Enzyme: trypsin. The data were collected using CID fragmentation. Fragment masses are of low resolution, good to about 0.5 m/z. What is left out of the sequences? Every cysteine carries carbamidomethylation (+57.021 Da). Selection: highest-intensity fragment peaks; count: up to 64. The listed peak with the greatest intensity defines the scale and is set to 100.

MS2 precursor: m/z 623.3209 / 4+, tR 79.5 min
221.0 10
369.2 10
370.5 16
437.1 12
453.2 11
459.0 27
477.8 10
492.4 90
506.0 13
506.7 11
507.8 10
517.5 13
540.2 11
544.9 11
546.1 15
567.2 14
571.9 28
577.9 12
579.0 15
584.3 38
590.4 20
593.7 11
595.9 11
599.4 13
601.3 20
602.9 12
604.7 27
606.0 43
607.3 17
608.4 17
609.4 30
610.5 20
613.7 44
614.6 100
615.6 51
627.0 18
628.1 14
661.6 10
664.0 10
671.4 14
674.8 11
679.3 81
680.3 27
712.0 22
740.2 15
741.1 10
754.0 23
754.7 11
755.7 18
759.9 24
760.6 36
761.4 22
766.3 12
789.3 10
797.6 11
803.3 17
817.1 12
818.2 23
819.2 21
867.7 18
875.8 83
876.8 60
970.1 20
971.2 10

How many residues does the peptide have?
Residue count: 22.

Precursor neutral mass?
2489.254 Da, from (m/z − 1.00728) × 4.

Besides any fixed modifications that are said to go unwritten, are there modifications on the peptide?
No modification to report.

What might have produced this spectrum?
VIEGDLLDDYQSMTIGFHVIPK
Match confidence: very strong

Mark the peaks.
584.3  y(15)^3
609.4  b(6)-18
674.8  b(12)^2
679.3  y(12)^2
797.6  y(7)
875.8  y(15)^2 or b(16)^2